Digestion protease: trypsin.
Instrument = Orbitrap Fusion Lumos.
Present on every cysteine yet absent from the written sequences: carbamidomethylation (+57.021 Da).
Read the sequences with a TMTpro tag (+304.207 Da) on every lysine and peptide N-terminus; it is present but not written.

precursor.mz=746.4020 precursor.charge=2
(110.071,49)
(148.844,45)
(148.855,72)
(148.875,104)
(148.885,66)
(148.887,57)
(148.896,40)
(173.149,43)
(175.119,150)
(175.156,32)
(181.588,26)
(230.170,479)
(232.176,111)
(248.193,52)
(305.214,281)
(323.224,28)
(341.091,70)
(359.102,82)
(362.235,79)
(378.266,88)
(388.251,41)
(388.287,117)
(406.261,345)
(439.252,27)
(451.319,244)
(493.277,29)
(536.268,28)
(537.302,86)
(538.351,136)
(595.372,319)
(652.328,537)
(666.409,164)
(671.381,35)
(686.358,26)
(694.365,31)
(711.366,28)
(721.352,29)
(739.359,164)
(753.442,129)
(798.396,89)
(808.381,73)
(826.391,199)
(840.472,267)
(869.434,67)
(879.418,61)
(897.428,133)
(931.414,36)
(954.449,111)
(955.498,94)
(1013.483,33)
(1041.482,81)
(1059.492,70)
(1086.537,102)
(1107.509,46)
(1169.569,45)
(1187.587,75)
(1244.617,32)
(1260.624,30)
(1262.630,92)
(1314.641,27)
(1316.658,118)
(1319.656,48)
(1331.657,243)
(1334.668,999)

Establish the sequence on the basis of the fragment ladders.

In neutral form, the 2+ precursor at m/z 746.4020 has a mass of 1490.789 Da.

y ions in order from the C-terminus, measured from water plus a proton (19.018):
y1 451.319: +432.301 = K(+304.21)
y2 538.351: +87.032 = S
y3 595.372: +57.021 = G
y4 666.409: +71.037 = A
y5 753.442: +87.033 = S
y6 840.472: +87.030 = S
y7 955.498: +115.026 = D
y8 1086.537: +131.039 = M
Spacing between the final y ion and MH+: 405.26 = T with the terminal +304.21

b ladder, read from the N-terminal end, beginning with a proton (1.007):
b1 406.261: +405.254 = T with the terminal +304.21
b2 537.302: +131.041 = M
b3 652.328: +115.026 = D
b4 739.359: +87.031 = S
b5 826.391: +87.032 = S
b6 897.428: +71.037 = A
b7 954.449: +57.021 = G
b8 1041.482: +87.033 = S
From the final b ion to the whole peptide (MH+ minus water): 432.30 = K(+304.21)

The matched sequence, TMDSSAGSK, has a theoretical mass of 1490.790 Da.

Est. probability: 99%
Assigned peaks: cleaved tag = 305.214, a1 = 378.266, b1 = 406.261, y1 = 451.319, b2 = 537.302, y2 = 538.351, y3 = 595.372, b3 = 652.328, y4 = 666.409, a4 = 711.366, b4-H2O = 721.352, b4 = 739.359, y5 = 753.442, a5 = 798.396, b5-H2O = 808.381, b5 = 826.391, y6 = 840.472, a6 = 869.434, b6-H2O = 879.418, b6 = 897.428, b7 = 954.449, y7 = 955.498, a8 = 1013.483, b8 = 1041.482, y8 = 1086.537